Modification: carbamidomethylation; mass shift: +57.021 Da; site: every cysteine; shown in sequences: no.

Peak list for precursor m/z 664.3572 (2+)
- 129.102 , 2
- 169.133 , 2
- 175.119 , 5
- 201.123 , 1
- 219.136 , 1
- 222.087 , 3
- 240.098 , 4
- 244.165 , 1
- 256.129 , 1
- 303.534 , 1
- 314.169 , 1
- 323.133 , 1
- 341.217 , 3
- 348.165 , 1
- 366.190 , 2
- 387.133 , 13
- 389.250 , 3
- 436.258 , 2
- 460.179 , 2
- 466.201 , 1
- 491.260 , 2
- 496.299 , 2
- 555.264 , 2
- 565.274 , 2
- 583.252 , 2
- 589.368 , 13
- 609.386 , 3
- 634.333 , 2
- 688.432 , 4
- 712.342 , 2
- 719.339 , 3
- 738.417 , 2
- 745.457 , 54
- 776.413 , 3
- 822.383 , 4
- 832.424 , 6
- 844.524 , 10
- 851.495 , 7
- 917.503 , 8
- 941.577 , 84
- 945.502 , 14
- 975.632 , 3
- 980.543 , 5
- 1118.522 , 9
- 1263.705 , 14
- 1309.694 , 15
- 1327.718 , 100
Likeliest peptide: (-17.03)-QQM(+15.99)PVGVTVTLR 0.99
Calculated monoisotopic mass: 1326.6966 Da; Precursor error: +2.5 ppm; Matched intensity: 47%; Cleavages seen: 8 of 11; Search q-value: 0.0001; From protein: Large ribosomal subunit protein uL5c (rpl5, Q8HTL1); Residues: 82-93; Precursor neutral mass: 1326.700 Da
Peak identities: 175.119 is y1, 389.250 is y3, 589.368 is y5, 688.432 is y6, 745.457 is y7, 844.524 is y8, 941.577 is y9, 240.098 is b2, 387.133 is b3, 583.252 is b5, 222.087 is b2-H2O, 323.133 is b3-CH4SO, 822.383 is b8-H2O, 201.123 is VT internal

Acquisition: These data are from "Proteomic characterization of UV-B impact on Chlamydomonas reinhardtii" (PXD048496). Species: Chlamydomonas reinhardtii. Sample conditions: material: cells, membrane-enriched pellet; treatment: control (UV-B blocked); time: 16 h; medium: High Salt Medium. Proteins were proteolysed with trypsin. Measurements were performed with Q Exactive HF as the instrument.